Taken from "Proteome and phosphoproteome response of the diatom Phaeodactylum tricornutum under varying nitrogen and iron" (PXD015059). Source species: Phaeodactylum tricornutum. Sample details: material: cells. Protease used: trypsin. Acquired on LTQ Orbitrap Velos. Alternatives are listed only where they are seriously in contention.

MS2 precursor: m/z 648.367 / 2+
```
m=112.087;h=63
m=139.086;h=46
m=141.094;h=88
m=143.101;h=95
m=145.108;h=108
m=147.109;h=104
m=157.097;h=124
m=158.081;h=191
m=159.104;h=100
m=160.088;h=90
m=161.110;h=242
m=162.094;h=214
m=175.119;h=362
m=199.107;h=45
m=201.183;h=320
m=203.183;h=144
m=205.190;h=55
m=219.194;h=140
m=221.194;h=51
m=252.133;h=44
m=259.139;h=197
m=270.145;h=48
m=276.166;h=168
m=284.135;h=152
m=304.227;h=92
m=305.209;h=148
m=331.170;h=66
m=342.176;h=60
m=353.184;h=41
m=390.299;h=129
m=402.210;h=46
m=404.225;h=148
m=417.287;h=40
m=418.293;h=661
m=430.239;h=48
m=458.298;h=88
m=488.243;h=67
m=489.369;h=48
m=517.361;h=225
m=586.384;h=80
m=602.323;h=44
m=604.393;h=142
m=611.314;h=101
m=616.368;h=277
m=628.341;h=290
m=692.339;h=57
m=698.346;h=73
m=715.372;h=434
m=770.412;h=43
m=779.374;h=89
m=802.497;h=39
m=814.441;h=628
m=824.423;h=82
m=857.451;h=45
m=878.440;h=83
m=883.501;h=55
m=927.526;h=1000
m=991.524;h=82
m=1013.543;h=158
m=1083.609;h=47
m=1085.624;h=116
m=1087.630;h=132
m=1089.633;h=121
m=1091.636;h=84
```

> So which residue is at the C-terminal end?
Arginine, R.

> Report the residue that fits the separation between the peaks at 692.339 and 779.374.
The interval measures 87.035 and matches serine (S), residue mass 87.032.

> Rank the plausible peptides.
(+304.21)-LVSPTAM(+15.99)TR (firm, 99%)

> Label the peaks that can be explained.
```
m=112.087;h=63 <immonium R-NH3>
m=139.086;h=46 <?>
m=141.094;h=88 <?>
m=143.101;h=95 <?>
m=145.108;h=108 <?>
m=147.109;h=104 <?>
m=157.097;h=124 <?>
m=158.081;h=191 <?>
m=159.104;h=100 <?>
m=160.088;h=90 <?>
m=161.110;h=242 <?>
m=162.094;h=214 <?>
m=175.119;h=362 <y1>
m=199.107;h=45 <?>
m=201.183;h=320 <?>
m=203.183;h=144 <?>
m=205.190;h=55 <?>
m=219.194;h=140 <?>
m=221.194;h=51 <?>
m=252.133;h=44 <internal-PTA-H2O>
m=259.139;h=197 <y2-NH3>
m=270.145;h=48 <internal-PTA>
m=276.166;h=168 <y2>
m=284.135;h=152 <?>
m=304.227;h=92 <?>
m=305.209;h=148 <?>
m=331.170;h=66 <?>
m=342.176;h=60 <?>
m=353.184;h=41 <?>
m=390.299;h=129 <a1>
m=402.210;h=46 <?>
m=404.225;h=148 <?>
m=417.287;h=40 <?>
m=418.293;h=661 <b1>
m=430.239;h=48 <y4-CH4SO>
m=458.298;h=88 <?>
m=488.243;h=67 <?>
m=489.369;h=48 <a2>
m=517.361;h=225 <b2>
m=586.384;h=80 <b3-H2O>
m=602.323;h=44 <?>
m=604.393;h=142 <b3>
m=611.314;h=101 <?>
m=616.368;h=277 <precursor-CH4SO(2+)>
m=628.341;h=290 <y6-CH4SO>
m=692.339;h=57 <y6>
m=698.346;h=73 <?>
m=715.372;h=434 <y7-CH4SO>
m=770.412;h=43 <?>
m=779.374;h=89 <y7>
m=802.497;h=39 <b5>
m=814.441;h=628 <y8-CH4SO>
m=824.423;h=82 <?>
m=857.451;h=45 <?>
m=878.440;h=83 <y8>
m=883.501;h=55 <?>
m=927.526;h=1000 <?>
m=991.524;h=82 <?>
m=1013.543;h=158 <?>
m=1083.609;h=47 <?>
m=1085.624;h=116 <?>
m=1087.630;h=132 <?>
m=1089.633;h=121 <?>
m=1091.636;h=84 <?>
```

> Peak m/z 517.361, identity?
m/z 517.361 = b2; the first 2 residues (LV), charge 1+.

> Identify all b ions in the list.
b1, b2, b3 and b5.